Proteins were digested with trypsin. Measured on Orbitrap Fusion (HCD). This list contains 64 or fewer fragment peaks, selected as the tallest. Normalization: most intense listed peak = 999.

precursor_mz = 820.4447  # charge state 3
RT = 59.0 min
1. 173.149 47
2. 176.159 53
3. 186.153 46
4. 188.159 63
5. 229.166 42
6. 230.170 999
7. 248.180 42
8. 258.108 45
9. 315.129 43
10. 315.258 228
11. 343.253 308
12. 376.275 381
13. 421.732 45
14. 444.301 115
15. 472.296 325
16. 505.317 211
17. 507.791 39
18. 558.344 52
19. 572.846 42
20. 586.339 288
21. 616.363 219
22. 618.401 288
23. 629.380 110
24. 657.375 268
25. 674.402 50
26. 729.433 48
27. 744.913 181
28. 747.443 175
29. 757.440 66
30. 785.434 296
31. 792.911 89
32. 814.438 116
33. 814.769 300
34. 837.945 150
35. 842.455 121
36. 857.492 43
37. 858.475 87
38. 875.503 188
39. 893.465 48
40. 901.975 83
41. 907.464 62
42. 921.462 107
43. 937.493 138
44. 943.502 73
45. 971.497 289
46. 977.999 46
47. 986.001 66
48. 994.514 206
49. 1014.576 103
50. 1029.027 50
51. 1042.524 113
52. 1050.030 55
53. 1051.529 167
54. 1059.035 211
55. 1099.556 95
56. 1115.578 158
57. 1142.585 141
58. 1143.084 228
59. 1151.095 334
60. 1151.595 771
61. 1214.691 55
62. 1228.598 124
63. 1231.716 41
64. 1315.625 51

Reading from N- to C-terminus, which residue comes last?
K = lysine.

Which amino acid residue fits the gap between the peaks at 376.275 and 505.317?
Here the gap is 129.042, a match for glutamate (E) with its residue mass of 129.043.

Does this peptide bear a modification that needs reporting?
Reportable modification: yes; a TMT 6/10/11-plex tag on the N-terminus and a TMT 6/10/11-plex tag on K17.

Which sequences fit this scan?
(tmt)-LENAQGEQESLRQELEK(tmt)
ID confidence: 99%

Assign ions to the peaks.
230.170 [cleaved tag]; 258.108 [internal-EQ]; 315.129 [internal-ENA]; 315.258 [a1+]; 343.253 [b1+]; 376.275 [y1+]; 444.301 [a2+]; 472.296 [b2+]; 505.317 [y2+]; 507.791 [y6-NH3++]; 558.344 [a3+]; 572.846 [y7++]; 586.339 [b3+]; 616.363 [y8++]; 618.401 [y3+]; 629.380 [a4+]; 657.375 [b4+]; 729.433 [y4-H2O+]; 744.913 [y10++]; 747.443 [y4+]; 757.440 [a5+]; 785.434 [b5+]; 792.911 [b12++]; 814.438 [precursor-H2O+++]; 814.769 [precursor-NH3+++]; 837.945 [y12++]; 842.455 [b6+]; 857.492 [y5-H2O+]; 858.475 [y5-NH3+]; 875.503 [y5+]; 893.465 [y13-NH3++]; 901.975 [y13++]; 921.462 [b14++]; 937.493 [y14++]; 943.502 [a7+]; 971.497 [b7+]; 977.999 [b15++]; 986.001 [y15-NH3++]; 994.514 [y15++]; 1014.576 [y6-NH3+]; 1042.524 [b16++]; 1050.030 [y16-H2O++]; 1059.035 [y16++]; 1099.556 [b8+]; 1214.691 [y8-NH3+]; 1228.598 [b9+]; 1231.716 [y8+]; 1315.625 [b10+]

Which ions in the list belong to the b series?
b1, b2, b3, b4, b5, b6, b7, b8, b9, b10, b12, b14, b15 and b16.

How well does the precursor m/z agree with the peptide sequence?
With a calculated m/z of 820.4429, the error comes to +2.2 ppm.

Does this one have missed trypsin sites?
1 missed, following R12.

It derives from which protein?
Bruchpilot, isoform N (brp, A0ACD4DAP6), residues 1145 to 1161.